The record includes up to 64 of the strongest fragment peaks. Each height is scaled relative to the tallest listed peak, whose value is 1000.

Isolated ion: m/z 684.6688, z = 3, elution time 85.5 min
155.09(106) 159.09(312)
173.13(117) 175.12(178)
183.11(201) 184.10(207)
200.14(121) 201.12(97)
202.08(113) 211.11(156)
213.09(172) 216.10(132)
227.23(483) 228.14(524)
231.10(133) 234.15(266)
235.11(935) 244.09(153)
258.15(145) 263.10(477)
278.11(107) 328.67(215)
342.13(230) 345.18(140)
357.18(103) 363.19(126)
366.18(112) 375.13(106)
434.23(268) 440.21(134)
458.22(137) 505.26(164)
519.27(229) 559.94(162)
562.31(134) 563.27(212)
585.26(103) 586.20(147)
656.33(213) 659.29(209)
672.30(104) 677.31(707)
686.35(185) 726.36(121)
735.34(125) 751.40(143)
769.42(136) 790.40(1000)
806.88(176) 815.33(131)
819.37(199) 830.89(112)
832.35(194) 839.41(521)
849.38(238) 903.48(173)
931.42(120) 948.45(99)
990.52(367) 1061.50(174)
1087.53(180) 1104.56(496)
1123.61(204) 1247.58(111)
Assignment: LNTEYNNVNSILNEAESK (98%)
Calculated mass: 2050.9807 Da
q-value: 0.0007
Protein: Myosin-11 isoform X1 (myh11b, A0A8M6Z539)
Location: 1302-1319
Taxon: Danio rerio
Precursor neutral mass: 2050.985 Da
Order not shown by the fragments: L1-N2, T3-E4, Y5-N6, S17-K18
Assigned peaks:
int. SI-CO 173.13
int. SI-H2O 183.11
a2 200.14
int. SI 201.12
int. NS 202.08
b2-NH3 211.11
int. TE-H2O 213.09
int. NT 216.10
b2 228.14
int. TE 231.10
y2 234.15
int. NE 244.09
int. YN 278.11
y3-H2O 345.18
int. LNE 357.18
y3 363.19
y4 434.23
b4-H2O 440.21
b4 458.22
y5 563.27
y6 677.31
b6 735.34
y7 790.40
b7-NH3 832.35
b7 849.38
y8 903.48
b8-NH3 931.42
b8 948.45
y9 990.52
y10-NH3 1087.53
y10 1104.56

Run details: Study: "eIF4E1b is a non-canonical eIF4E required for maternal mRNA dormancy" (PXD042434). Material from Danio rerio was analysed. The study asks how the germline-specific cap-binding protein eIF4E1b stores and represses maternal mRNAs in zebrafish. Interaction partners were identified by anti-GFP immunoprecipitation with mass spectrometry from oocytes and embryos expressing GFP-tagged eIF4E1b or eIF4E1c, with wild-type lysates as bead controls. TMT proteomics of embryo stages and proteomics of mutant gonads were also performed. The digestion used trypsin. The method of fragmentation was HCD.